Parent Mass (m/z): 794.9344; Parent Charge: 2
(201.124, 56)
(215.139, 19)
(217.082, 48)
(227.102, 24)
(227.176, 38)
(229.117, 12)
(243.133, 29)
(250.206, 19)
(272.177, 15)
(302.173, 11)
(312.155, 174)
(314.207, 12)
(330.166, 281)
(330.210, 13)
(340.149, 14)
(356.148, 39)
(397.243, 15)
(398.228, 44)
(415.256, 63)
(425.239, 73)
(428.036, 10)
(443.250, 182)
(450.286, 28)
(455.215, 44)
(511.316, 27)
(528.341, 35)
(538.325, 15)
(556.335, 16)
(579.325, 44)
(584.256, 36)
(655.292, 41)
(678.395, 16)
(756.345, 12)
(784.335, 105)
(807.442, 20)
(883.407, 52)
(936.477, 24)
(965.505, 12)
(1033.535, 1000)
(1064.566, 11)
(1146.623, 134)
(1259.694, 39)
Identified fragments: 201.124 = b2; 215.139 = internal EL-CO; 217.082 = internal SE; 227.102 = internal PE; 227.176 = internal LL; 229.117 = internal EV; 243.133 = internal EL; 250.206 = y2; 302.173 = a3; 312.155 = b3-H2O; 330.166 = b3; 356.148 = internal PEE; 415.256 = a4; 425.239 = b4-H2O; 443.250 = b4; 450.286 = y4; 455.215 = internal PEEV; 528.341 = a5; 538.325 = b5-H2O; 556.335 = b5; 579.325 = y5; 584.256 = internal PEEVE; 655.292 = internal PEEVEA; 678.395 = y6; 807.442 = y7; 936.477 = y8; 1033.535 = y9; 1146.623 = y10; 1259.694 = y11
Proposed sequence: LSELLPEEVEAEVK(+4.03) [99%]
Elemental formula: C70H113[2H]4N15O26
Calculated monoisotopic mass: 1587.8545 Da
Bond coverage: 10 of 13
Protein: Nucleolar protein 58 (NOP58, Q9Y2X3)
Observed mass: 1587.854 Da
Order not shown by the fragments: L1-S2, A11-E12, V13-K14

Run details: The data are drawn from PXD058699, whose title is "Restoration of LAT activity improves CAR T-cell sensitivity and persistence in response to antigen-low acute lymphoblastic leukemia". The sample material stems from Homo sapiens. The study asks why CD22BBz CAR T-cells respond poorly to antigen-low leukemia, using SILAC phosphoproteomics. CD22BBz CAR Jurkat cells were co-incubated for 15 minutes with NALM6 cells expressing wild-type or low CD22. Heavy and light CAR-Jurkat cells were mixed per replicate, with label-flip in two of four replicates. Protease used: trypsin. The measurements were made on Q Exactive HF-X. Fragments with a clear isotope pattern were recalculated as singly charged ions.